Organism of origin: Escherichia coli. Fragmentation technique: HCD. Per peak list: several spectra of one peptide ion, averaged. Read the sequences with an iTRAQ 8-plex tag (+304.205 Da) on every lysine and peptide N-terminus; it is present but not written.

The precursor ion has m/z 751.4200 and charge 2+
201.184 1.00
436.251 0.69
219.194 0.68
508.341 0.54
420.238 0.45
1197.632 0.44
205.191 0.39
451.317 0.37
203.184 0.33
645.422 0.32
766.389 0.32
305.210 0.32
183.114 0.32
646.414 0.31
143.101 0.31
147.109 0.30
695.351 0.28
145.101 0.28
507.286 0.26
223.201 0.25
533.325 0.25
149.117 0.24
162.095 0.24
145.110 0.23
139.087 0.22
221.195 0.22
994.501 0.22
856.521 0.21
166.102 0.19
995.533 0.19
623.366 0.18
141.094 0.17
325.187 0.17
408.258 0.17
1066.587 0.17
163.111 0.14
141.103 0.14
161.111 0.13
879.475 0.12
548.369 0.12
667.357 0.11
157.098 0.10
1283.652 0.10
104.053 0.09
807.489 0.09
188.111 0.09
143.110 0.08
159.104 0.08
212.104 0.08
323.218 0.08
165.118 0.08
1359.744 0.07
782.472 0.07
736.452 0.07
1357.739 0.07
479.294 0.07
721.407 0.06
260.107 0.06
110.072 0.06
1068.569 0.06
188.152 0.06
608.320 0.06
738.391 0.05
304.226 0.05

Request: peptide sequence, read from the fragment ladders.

For the precursor at m/z 751.4200 in charge state 2+, the neutral mass is 1500.825 Da.

We read the y series from the C-terminus, starting from water plus a proton (19.018):
y1 451.317: +432.299 = K(+304.21)
y2 508.341: +57.024 = G
y3 623.366: +115.025 = D
y4 736.452: +113.086 = L/I
y5 807.489: +71.037 = A
y? 1066.587: +259.098 = a gap (could be C + R, or M + Q, in either order)
MH+ minus the last y ion: 435.25 = M with the terminal +304.21

b ladder (N-terminus first), start = proton (1.007):
b1 436.251: +435.244 = M with the terminal +304.21
b2 507.286: +71.035 = A
b4 695.351: +188.065 = a gap (could be G + M, or S + T, in either order)
b5 766.389: +71.038 = A
b6 879.475: +113.086 = L/I
b7 994.501: +115.026 = D
Gap between the last b ion and the whole peptide (MH+, less water): 489.32 = a gap (could be G + K(+304.21), in either order)

Partial sequence: MA[188.065 Da]ALDGK. L = Leu or Ile.

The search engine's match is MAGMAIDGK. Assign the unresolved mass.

The gap of 188.065 is GM, calculated 188.062.
Total: 1500.825 Da calculated, 1500.825 Da from the precursor.

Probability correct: 99%
Marked peaks: 436.25 [b1], 508.34 [y2], 451.32 [y1], 766.39 [b5], 305.21 [intact tag], 695.35 [b4], 507.29 [b2], 994.50 [b7], 623.37 [y3], 408.26 [a1], 1066.59 [y8], 879.48 [b6], 667.36 [a4], 104.05 [Imm-M], 807.49 [y5], 736.45 [y4], 479.29 [a2], 260.11 [internal-AGM], 738.39 [a5]